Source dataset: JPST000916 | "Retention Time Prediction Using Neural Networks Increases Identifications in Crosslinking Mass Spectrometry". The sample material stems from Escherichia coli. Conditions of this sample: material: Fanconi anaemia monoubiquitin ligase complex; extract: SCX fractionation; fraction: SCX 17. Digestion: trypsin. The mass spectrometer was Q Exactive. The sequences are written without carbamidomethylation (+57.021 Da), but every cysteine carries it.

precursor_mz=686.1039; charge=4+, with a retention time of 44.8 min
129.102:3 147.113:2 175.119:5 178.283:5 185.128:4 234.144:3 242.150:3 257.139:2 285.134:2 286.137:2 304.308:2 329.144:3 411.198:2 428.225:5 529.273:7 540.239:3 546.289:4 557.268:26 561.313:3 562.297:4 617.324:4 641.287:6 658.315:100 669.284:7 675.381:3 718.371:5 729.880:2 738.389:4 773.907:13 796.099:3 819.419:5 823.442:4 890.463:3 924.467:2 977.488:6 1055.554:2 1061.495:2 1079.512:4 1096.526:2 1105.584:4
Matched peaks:
| m/z | ion |
|---|---|
| 175.12 | y1 |
| 546.29 | y4 |
| 617.32 | y5 |
| 718.37 | y6 |
| 819.42 | y7 |
| 890.46 | y8 |
| 977.49 | y9 |
| 1105.58 | y10 |
| 738.39 | y13^2+ |
| 773.91 | y14^2+ |
| 823.44 | y15^2+ |
| 924.47 | y17^2+ |
| 242.15 | b2 |
| 1096.53 | b10 |
| 729.88 | y13-NH3^2+ |
| 561.31 | b5-H2O |
| 562.30 | b5-NH3 |
| 675.38 | b6-NH3 |
| 329.14 | int AEQ |
Top hit: QLTHVLSDDSVAEQLKSATTAEELR
Probability correct: 99%
PTMs: none
Elemental formula: C115H193N33O44
Calculated monoisotopic mass: 2740.3879 Da
Intensity explained: 29%
Cleavages seen: 13 of 24
Taxon: Escherichia coli
Precursor neutral mass: 2740.386 Da
Stretches of unproven order: Q1-L2, T3-D8, D9-S10, E13-L15, E22-L24